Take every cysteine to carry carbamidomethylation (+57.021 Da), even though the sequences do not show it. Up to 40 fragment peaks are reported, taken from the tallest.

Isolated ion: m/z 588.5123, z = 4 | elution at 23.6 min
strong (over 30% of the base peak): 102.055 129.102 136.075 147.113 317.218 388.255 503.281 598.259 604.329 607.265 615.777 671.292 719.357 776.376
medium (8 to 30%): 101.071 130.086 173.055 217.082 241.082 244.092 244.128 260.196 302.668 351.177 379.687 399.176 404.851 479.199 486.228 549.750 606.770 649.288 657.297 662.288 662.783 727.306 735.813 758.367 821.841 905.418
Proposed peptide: unassigned

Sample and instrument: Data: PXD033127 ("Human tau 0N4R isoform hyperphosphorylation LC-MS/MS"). Material from Homo sapiens was analysed. Conditions of this sample: material: recombinant tau 0N4R protein; genotype: wild type tau; treatment: PKA then SAPK4 phosphorylation. Proteins were digested with trypsin. The mass spectrometer was Q Exactive.